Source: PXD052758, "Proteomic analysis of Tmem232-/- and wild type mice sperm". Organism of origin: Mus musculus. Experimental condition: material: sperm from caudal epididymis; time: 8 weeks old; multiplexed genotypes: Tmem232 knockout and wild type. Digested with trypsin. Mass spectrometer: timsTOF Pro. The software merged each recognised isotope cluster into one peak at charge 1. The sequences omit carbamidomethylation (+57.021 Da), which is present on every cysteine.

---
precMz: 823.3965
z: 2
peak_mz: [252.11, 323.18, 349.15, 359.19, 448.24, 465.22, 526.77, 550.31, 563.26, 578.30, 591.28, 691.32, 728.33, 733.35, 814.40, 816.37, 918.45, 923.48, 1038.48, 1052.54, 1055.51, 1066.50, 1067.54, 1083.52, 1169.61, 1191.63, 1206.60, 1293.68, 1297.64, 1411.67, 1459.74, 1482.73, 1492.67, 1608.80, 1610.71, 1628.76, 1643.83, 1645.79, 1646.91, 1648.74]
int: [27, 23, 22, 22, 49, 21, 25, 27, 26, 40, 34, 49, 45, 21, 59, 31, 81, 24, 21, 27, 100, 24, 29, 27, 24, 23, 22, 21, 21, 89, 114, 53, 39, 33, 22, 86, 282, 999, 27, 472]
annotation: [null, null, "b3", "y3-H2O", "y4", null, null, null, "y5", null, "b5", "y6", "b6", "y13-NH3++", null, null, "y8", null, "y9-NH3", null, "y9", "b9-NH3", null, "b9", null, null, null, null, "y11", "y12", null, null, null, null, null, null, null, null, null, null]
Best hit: YANEIHNLQDAETK, 0.99
Modified residues: none
Elemental formula: C70H108N20O26
Calculated mass: 1644.7744 Da
Explained intensity: 20%
Bond coverage: 7 of 13
Observed mass: 1644.778 Da
Stretches of unproven order: Y1-A2, E4-I5, N7-L8, A11-K14